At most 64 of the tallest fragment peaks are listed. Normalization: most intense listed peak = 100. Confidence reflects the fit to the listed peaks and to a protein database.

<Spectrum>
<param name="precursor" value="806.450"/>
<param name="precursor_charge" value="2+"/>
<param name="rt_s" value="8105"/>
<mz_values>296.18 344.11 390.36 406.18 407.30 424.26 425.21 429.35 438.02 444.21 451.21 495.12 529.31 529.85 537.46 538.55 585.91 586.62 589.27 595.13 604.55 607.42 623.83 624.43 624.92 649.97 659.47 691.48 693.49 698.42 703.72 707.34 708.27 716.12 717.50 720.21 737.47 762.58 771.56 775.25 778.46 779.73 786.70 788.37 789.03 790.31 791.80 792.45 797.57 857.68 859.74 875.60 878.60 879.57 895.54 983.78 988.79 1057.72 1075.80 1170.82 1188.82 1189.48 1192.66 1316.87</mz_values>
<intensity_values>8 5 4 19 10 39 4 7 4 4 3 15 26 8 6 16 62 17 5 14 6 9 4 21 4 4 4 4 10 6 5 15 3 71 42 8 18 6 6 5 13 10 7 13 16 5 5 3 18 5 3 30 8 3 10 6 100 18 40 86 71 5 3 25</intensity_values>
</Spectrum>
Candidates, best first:
- (+304.21)-DALLSALSIQNY - 99%
Mods: a TMTpro tag on the N-terminus
Intensity explained: 58%
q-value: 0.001
Observed mass: 1610.885 Da
Stretches of unproven order: A2-L3, S5-A6, N11-Y12
Peaks accounted for: 296.18 y2, 406.18 y3-H2O, 424.26 y3, 425.21 y3 isotope, 537.46 y4, 604.55 b3, 607.42 y5-NH3, 624.43 y5, 717.50 b4, 737.47 y6, 786.70 b5-H2O, 797.57 p-H2O^2, 857.68 b6-H2O, 875.60 b6, 878.60 y8-NH3, 879.57 y8-NH3 isotope, 895.54 y8, 988.79 b7, 1057.72 b8-H2O, 1075.80 b8, 1170.82 b9-H2O, 1188.82 b9, 1192.66 y11, 1316.87 b10

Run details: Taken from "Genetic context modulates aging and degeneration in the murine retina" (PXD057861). Species: Mus musculus. Proteomics part of a multi-omics study of retinal aging across nine genetically diverse mouse strains (C57BL/6J, 129S1/SvImJ, NZO/HlLtJ, WSB/EiJ, CAST/EiJ, PWK/PhJ, NOD/ShiLtJ, A/J, BALB/cJ) at 4, 12 and 18+ months in both sexes. Retinal samples were randomized into TMTpro 16-plex multiplexes with a pooled carrier channel, so each run mixes strains and ages. The sample: material: retina; mixed conditions: nine mouse strains at 4, 12 and 18 months, both sexes, plus pooled carrier channel. Enzyme: trypsin. The mass spectrometer used was Orbitrap Eclipse, with CID as the fragmentation method. Fragment tolerance: 0.5 m/z.